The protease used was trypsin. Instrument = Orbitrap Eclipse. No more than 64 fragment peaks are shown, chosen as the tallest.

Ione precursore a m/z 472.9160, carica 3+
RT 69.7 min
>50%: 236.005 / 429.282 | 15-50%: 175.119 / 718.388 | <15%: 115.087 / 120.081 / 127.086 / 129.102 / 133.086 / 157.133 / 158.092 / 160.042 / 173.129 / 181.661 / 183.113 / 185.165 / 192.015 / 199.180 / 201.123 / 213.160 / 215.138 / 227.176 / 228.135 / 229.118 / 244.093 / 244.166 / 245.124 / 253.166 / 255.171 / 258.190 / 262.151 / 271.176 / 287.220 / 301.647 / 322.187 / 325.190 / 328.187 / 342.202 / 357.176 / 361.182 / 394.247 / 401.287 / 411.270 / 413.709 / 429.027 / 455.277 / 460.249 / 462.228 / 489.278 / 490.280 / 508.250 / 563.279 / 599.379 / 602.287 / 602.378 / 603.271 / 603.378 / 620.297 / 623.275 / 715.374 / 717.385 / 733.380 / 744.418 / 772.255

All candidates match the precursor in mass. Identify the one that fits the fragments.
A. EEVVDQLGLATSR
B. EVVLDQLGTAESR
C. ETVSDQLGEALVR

Candidate B, EVVLDQLGTAESR. Ion types: b and y; matched: 2 for A, 8 for B and 1 for C.

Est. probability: 99%
Matched peaks: {"y1-NH3+": 158.092, "y1+": 175.119, "a2+": 201.123, "b2+": 229.118, "y2-NH3+": 245.124, "y2+": 262.151, "y6-H2O++": 301.647, "b3+": 328.187, "y4+": 462.228, "y5+": 563.279, "y6-H2O+": 602.287, "y6-NH3+": 603.271, "y6+": 620.297, "y7-H2O+": 715.374, "y7+": 733.380}